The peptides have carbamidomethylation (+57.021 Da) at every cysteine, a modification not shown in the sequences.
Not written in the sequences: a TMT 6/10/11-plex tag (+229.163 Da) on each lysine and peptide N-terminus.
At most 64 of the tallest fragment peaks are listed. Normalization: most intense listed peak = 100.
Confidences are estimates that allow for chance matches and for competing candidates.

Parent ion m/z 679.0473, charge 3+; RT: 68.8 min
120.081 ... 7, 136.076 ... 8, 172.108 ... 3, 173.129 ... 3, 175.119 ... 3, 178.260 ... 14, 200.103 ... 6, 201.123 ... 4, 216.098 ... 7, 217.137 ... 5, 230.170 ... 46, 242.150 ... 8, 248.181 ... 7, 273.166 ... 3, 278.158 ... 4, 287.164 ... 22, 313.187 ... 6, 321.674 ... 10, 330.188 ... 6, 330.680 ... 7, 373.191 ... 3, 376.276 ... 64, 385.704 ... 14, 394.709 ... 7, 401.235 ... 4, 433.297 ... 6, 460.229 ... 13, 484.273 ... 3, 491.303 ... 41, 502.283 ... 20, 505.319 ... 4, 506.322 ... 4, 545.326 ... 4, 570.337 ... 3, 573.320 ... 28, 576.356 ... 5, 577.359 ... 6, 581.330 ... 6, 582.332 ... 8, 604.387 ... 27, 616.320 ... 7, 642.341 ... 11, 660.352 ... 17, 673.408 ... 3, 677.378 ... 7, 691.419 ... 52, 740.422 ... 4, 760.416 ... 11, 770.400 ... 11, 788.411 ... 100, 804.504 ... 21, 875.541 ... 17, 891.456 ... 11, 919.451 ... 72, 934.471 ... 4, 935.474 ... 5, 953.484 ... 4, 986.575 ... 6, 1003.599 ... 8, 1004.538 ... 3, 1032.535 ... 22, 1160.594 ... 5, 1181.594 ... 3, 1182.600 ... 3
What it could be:
1. GNTASQMIQALSLDK: 99%
Modifications: only the fixed ones
Chemical formula: C81[13C]8H153N21[15N]2O28S
Mass error: +0.8 ppm
Intensity explained: 76%
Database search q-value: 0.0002
Observed mass: 2034.120 Da
Residues whose order the peaks leave open: G1-N2
Labelled peaks: y1 = 376.28 | y2 = 491.30 | y3 = 604.39 | y4 = 691.42 | y5 = 804.50 | y6 = 875.54 | y7 = 1003.60 | b2 = 401.24 | b3 = 502.28 | b4 = 573.32 | b5 = 660.35 | b6 = 788.41 | b7 = 919.45 | b8 = 1032.54 | b9 = 1160.59 | y4-H2O = 673.41 | y7-NH3 = 986.58 | b3-H2O = 484.27 | b5-H2O = 642.34 | b6-H2O = 770.40 | a4 = 545.33 | a6 = 760.42 | a7 = 891.46 | a8 = 1004.54 | int QA-CO = 172.11 | int LS-CO = 173.13 | int QA = 200.10 | int LS = 201.12 | int NT = 216.10 | int IQ = 242.15 | int IQA = 313.19 | int QMI = 373.19 | whole tag = 230.17

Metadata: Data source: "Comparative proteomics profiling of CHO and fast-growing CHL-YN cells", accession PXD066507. The analysed material came from Cricetulus griseus. Recorded for this sample: tmt channels: CHO-K1-IgG cells, CHL-YN-IgG cells, lung tissue (triplicates); fraction: 12. The proteins had been digested by trypsin. MS instrument: Orbitrap Fusion Lumos | fragmentation: HCD.